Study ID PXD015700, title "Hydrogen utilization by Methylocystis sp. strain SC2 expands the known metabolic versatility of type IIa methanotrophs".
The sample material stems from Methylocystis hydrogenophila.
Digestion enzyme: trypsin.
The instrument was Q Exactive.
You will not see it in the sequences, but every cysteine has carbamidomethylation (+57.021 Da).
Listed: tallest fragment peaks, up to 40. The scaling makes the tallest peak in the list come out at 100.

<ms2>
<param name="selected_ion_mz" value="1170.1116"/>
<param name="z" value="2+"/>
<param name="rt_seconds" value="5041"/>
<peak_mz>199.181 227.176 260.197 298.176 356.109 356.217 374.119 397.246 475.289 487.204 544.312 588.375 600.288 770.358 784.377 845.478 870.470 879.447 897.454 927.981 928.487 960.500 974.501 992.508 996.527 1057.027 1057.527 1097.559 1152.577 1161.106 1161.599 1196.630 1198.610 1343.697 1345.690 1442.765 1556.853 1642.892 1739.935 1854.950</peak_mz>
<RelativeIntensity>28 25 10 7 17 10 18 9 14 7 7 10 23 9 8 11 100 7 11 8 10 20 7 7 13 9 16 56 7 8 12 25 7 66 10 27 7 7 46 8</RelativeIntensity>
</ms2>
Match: LIEEDPSLVFVHDQELSQIK, near certain, 99%
Molecular formula: C105H167N25O35
Theoretical neutral mass: 2338.2056 Da
Matched intensity: 94%
Bond coverage: 15 of 19
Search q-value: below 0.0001
Order not shown by the fragments: Q14-E15, S17-Q18, I19-K20
Peaks accounted for:
- 870.470: y15^2+
- 1343.697: y11
- 1097.559: y9
- 1739.935: y15
- 199.181: a2
- 1442.765: y12
- 227.176: b2
- 1196.630: y10
- 600.288: b5
- 960.500: y8
- 374.119: int. EED
- 356.109: int. EED-18
- 1057.527: y18^2+ isotope
- 475.289: y4
- 996.527: b9
- 1161.599: precursor-17^2+
- 845.478: y7
- 897.454: b8
- 356.217: b3
- 588.375: y5
- 928.487: y16^2+ isotope
- 260.197: y2
- 397.246: int. PSLV
- 1057.027: y18^2+
- 784.377: b7
- 927.981: y16^2+
- 1854.950: y16
- 1161.106: precursor-18^2+
- 879.447: b8-18
- 298.176: int. PSL
- 1642.892: y14
- 992.508: y17^2+
- 487.204: int. IEED
- 544.312: int. PSLVF